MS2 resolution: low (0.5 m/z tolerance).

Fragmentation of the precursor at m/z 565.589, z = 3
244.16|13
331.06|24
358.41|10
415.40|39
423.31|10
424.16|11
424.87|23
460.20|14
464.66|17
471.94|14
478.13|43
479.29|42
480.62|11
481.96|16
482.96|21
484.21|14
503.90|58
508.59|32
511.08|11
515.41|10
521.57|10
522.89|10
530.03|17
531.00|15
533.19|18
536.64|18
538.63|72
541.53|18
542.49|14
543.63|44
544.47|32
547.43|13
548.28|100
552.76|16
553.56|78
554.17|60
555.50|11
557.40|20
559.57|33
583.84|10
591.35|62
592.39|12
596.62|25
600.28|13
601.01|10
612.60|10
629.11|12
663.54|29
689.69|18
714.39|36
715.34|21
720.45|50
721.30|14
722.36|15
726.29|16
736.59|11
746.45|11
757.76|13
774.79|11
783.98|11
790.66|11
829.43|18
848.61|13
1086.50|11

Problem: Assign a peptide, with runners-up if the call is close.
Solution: EDTRTEDQELM(+15.99)SPK (0.99)

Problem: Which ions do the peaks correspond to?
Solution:
mz,ion
591.35,y5
720.45,y6
478.13,y4
559.57,precursor-H2O+++
331.06,y3
424.87,y7++
726.29,b12++ or y12++
552.76,b9++
721.30,y6 M+1
460.20,y4-H2O
244.16,y2
592.39,y5 M+1
424.16,b7++

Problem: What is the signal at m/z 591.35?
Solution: m/z 591.35 is labelled y5, which refers to the last 5 residues (LMSPK), charge 1+.